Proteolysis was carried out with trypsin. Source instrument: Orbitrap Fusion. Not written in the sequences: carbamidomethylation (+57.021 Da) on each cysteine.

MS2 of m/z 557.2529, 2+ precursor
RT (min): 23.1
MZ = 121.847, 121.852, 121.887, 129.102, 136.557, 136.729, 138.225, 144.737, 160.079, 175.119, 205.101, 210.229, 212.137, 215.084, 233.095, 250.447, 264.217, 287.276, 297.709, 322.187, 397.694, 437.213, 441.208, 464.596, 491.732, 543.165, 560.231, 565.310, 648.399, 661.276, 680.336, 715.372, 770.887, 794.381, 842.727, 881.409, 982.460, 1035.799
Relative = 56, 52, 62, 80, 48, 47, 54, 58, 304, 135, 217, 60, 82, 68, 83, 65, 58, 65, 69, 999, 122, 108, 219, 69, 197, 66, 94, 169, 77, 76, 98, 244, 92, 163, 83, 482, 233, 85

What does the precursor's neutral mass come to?
The expression (m/z − 1.00728) × 2 evaluates to 1112.491 Da.

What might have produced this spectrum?
MTSNDKDFR (99%)

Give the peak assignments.
175.12 = y1, 322.19 = y2, 437.21 = y3, 565.31 = y4, 680.34 = y5, 794.38 = y6, 397.69 = y6++, 881.41 = y7, 441.21 = y7++, 982.46 = y8, 491.73 = y8++, 233.10 = b2, 215.08 = b2-H2O, 205.10 = a2